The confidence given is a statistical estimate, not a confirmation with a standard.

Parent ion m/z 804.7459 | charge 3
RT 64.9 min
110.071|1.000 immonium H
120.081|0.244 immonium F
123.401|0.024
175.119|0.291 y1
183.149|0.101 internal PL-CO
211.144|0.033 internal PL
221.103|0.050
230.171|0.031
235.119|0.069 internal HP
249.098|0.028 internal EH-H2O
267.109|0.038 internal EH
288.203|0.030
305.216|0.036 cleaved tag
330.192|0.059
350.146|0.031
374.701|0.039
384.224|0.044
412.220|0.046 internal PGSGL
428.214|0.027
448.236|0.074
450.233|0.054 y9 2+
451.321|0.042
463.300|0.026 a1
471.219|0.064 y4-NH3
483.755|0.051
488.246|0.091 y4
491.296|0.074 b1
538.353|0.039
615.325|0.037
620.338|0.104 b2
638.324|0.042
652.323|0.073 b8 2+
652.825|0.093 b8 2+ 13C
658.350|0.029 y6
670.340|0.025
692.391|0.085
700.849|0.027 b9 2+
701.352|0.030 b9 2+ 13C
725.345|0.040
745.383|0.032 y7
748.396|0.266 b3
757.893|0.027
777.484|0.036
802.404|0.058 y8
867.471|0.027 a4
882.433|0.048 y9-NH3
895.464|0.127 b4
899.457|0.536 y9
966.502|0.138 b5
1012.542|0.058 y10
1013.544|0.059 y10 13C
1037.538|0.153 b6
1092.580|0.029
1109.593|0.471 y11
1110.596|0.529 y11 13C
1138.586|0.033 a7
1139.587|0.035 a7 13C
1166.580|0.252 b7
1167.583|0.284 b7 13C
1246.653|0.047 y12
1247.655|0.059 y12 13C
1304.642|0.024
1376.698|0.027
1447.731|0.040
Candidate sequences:
- (tmtpro)-WEQFAAEHPLPGSGLPTDR - 0.99
Backbone bonds with an ion: 15 of 18; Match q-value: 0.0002; From protein: Serine/threonine-protein kinase D2 (PRKD2, Q9BZL6); Protein's organism: Homo sapiens; Neutral mass: 2411.216 Da

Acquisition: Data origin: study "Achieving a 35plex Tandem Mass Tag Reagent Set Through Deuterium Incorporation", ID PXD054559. Organism: Homo sapiens. Conditions of this sample: material: cells. The digestion used trypsin. Peptides were fragmented with HCD.